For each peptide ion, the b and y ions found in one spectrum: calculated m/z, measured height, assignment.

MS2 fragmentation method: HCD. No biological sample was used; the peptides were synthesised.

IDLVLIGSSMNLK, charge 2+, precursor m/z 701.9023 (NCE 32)
[147.113, 11] y1
[229.118, 43] b2
[260.197, 10] y2
[342.202, 82] b3
[374.240, 13] y3
[425.229, 4] y8++
[441.271, 47] b4
[505.280, 8] y4
[554.355, 17] b5
[592.312, 7] y5
[679.344, 15] y6
[736.366, 100] y7
[849.450, 72] y8
[962.534, 72] y9
[1061.602, 19] y10
[1174.686, 6] y11
[1289.713, 3] y12

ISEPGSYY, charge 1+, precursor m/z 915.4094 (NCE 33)
[182.081, 4] y1
[201.123, 4] b2
[330.166, 1] b3
[345.145, 16] y2
[432.177, 3] y3
[484.240, 1] b5
[489.198, 3] y4
[571.272, 3] b6
[586.251, 100] y5
[715.293, 2] y6
[734.336, 2] b7

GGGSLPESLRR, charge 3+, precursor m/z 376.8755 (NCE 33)
[115.050, 12] b2
[172.072, 3] b3
[175.119, 13] y1
[259.104, 1] b4
[266.172, 10] y4++
[330.693, 4] y5++
[379.219, 100] y6++
[435.761, 14] y7++
[479.277, 12] y8++
[507.788, 16] y9++
[531.336, 3] y4
[536.299, 2] y10++
[660.379, 3] y5
[757.432, 7] y6

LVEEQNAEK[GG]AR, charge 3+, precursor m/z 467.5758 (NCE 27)
[175.119, 26] y1
[213.160, 55] b2
[246.156, 42] y2
[309.172, 5] y4++
[342.202, 9] b3
[344.690, 13] y5++
[401.712, 9] y6++
[465.741, 21] y7++
[488.294, 70] y3
[530.263, 15] y8++
[594.784, 48] y9++
[599.304, 18] b5
[617.337, 100] y4
[644.318, 36] y10++
[688.374, 60] y5
[713.346, 8] b6
[802.417, 59] y6
[930.475, 24] y7
[1059.518, 7] y8